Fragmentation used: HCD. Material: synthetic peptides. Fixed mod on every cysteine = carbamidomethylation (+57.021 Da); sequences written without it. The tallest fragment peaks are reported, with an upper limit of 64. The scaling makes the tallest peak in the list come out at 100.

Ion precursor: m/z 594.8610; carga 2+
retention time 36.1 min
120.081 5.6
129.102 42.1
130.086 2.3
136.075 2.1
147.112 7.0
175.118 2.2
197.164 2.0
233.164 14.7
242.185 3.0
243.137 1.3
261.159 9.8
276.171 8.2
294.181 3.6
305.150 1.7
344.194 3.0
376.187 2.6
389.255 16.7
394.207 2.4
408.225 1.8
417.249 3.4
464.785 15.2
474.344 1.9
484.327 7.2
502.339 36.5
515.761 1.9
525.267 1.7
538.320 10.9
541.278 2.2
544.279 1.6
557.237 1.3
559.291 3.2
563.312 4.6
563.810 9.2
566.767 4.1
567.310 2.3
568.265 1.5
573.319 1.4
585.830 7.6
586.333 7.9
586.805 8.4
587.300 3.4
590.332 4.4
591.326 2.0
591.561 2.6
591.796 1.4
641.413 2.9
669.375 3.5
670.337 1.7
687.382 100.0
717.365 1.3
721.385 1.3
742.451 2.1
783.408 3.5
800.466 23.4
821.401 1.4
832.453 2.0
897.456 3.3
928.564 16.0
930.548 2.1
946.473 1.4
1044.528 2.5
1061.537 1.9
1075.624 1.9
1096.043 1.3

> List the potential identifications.
IFKIPPQAFK [99%]

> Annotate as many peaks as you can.
120.081 imm F; 129.102 y1-H2O; 130.086 y1-NH3; 147.112 y1; 233.164 a2; 242.185 int(KI); 261.159 b2; 276.171 y2-H2O; 294.181 y2; 344.194 y6²⁺; 389.255 b3; 394.207 int(PPQA); 464.785 y8²⁺; 474.344 a4; 484.327 b4-H2O; 502.339 b4; 538.320 y9²⁺; 541.278 int(PPQAF); 590.332 y5; 687.382 y6; 800.466 y7; 928.564 y8; 1075.624 y9

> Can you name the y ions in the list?
y1, y2, y5, y6, y7, y8 and y9.

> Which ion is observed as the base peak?
It is y6 at m/z 687.382: the last 6 residues (PPQAFK), charge 1+.

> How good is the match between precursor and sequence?
Error in ppm: +0.7 (calculated m/z 594.8606).